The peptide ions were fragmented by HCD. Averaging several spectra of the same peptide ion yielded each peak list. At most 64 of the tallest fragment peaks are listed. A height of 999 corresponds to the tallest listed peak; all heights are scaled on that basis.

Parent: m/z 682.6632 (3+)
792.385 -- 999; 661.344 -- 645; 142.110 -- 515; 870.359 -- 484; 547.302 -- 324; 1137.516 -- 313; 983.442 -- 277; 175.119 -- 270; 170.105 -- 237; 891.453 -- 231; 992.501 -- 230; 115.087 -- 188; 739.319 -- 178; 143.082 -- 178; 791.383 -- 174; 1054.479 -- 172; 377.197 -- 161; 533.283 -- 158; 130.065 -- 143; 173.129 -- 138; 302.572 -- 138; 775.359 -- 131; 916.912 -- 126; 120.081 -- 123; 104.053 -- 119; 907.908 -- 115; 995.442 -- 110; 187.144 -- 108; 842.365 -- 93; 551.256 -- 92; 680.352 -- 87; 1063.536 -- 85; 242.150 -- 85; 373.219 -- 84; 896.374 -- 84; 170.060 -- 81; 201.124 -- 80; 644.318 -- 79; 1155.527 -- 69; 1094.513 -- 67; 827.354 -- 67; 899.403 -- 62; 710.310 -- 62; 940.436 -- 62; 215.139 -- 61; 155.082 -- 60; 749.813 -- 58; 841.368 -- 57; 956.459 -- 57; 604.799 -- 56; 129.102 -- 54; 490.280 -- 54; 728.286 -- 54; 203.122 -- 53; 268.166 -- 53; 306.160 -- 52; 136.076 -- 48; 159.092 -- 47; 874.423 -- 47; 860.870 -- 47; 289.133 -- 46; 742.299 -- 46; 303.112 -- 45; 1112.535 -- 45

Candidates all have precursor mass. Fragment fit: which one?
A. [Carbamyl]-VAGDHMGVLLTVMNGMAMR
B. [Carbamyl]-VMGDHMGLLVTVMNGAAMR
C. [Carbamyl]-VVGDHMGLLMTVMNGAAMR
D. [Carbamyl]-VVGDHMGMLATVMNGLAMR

Answer: D ([Carbamyl]-VVGDHMGMLATVMNGLAMR). Matched b and y ions per candidate: 5 for A, 4 for B, 8 for C and 18 for D.

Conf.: 0.99
Annotation: 175.119 is y(1); 306.160 is y(2); 377.197 is y(3); 490.280 is y(4); 547.302 is y(5); 661.344 is y(6); 792.385 is y(7); 891.453 is y(8); 992.501 is y(9); 1063.536 is y(10); 143.082 is b(1); 242.150 is b(2); 551.256 is b(5); 739.319 is b(7); 870.359 is b(8); 983.442 is b(9); 1054.479 is b(10); 1155.527 is b(11); 289.133 is y(2)-NH3; 644.318 is y(6)-NH3; 775.359 is y(7)-NH3; 1137.516 is b(11)-H2O; 115.087 is a(1); 842.365 is a(8); 173.129 is internal TV-CO; 201.124 is internal TV; 303.112 is internal MNG; 104.053 is imm. M